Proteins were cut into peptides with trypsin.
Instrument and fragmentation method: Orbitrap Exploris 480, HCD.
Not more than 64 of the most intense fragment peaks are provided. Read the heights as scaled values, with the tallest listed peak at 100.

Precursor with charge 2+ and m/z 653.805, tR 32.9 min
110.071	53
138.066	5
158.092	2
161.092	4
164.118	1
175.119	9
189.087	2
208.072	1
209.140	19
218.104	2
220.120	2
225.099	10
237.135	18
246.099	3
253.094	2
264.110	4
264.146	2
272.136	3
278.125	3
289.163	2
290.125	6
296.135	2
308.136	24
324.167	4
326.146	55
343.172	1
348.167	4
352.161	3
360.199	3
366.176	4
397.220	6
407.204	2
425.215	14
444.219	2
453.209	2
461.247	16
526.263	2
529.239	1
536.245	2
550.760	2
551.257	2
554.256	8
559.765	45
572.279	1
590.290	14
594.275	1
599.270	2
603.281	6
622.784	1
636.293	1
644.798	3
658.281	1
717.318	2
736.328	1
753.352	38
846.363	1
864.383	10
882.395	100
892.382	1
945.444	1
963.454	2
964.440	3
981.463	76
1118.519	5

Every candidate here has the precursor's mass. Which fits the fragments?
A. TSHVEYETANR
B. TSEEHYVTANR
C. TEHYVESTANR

Chosen: A (TSHVEYETANR).

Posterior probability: 99%
Peak annotations:
175.119  y1
289.163  y2
360.199  y3
461.247  y4
590.290  y5
753.352  y6
882.395  y7
981.463  y8
1118.519  y9
559.765  y9++
603.281  y10++
189.087  b2
326.146  b3
425.215  b4
554.256  b5
717.318  b6
846.363  b7
158.092  y1-NH3
272.136  y2-NH3
343.172  y3-NH3
444.219  y4-NH3
572.279  y5-H2O
736.328  y6-NH3
864.383  y7-H2O
963.454  y8-H2O
964.440  y8-NH3
550.760  y9-H2O++
551.257  y9-NH3++
594.275  y10-H2O++
308.136  b3-H2O
407.204  b4-H2O
536.245  b5-H2O
161.092  a2
397.220  a4
526.263  a5
644.798  precursor-H2O++
209.140  internal HV-CO
225.099  internal SH
237.135  internal HV
324.167  internal SHV
348.167  internal HVE-H2O
366.176  internal HVE
453.209  internal SHVE
529.239  internal HVEY
110.071  imm H